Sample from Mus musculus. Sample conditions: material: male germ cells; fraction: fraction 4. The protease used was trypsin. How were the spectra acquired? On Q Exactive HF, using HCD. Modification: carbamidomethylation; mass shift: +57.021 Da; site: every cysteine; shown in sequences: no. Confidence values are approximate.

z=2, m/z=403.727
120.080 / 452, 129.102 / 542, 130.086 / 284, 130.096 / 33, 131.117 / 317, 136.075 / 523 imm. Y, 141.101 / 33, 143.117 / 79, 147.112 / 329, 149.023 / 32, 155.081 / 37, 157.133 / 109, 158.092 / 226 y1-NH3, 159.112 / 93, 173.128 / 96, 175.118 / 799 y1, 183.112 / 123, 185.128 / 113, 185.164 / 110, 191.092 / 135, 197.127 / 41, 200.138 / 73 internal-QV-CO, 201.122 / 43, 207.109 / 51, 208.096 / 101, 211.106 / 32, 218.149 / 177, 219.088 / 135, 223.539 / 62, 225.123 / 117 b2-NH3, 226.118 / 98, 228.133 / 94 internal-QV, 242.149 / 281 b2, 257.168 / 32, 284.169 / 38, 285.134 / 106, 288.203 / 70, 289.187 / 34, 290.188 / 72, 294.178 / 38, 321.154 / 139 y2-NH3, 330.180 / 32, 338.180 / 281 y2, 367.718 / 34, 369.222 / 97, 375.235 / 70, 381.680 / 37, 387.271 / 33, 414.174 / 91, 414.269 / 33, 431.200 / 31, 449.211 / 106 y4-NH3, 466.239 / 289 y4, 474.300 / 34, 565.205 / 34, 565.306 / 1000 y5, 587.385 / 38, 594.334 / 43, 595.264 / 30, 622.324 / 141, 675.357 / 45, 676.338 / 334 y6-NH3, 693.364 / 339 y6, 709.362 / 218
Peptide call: LQVAGYR [45%]; else QLVAGYR [30%]
The order of two neighbouring residues is in doubt.